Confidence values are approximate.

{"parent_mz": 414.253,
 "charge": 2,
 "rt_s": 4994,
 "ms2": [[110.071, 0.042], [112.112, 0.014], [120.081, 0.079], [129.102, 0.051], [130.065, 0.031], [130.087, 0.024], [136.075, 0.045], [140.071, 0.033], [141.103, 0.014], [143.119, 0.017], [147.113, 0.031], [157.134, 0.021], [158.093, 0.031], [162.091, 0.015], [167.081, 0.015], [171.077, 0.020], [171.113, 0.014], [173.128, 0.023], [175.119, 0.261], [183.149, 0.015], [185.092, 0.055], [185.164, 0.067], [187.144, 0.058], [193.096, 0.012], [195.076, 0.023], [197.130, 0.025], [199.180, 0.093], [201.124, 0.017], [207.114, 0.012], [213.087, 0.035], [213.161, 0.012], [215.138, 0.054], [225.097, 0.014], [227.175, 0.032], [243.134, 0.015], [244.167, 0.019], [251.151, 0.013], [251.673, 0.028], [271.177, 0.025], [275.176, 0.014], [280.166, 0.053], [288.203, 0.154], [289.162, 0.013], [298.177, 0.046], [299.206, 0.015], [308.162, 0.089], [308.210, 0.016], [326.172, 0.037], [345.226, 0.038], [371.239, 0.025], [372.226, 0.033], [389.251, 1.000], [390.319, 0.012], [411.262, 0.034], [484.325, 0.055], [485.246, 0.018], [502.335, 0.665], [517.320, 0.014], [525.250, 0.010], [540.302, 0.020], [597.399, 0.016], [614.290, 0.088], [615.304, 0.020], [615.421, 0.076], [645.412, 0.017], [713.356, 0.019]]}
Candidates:
1) (pyro)-QTIITLR (confidence 98%)
Modifications: cyclisation to pyroglutamate on the N-terminus
Monoisotopic mass: 826.4913 Da
Matched intensity: 74%
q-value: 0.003
Neutral mass: 826.491 Da
Annotation:
ion	m/z
y1-NH3	158.093
y1	175.119
a2	185.092
int. TI-CO	187.144
b2-H2O	195.076
int. TI-H2O	197.130
int. II-CO	199.180
b2	213.087
int. TI	215.138
int. II	227.175
y4++	251.673
y2-NH3	271.177
y2	288.203
a3	298.177
y5-H2O++	299.206
b3-H2O	308.162
y5++	308.210
b3	326.172
y3-H2O	371.239
y3-NH3	372.226
y3	389.251
y4-H2O	484.325
y4	502.335
b5	540.302
y5	615.421

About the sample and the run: Sample origin: Rattus norvegicus. Cleavage enzyme: trypsin. For these measurements the instrument was Orbitrap Exploris 480 and fragmentation was done by HCD.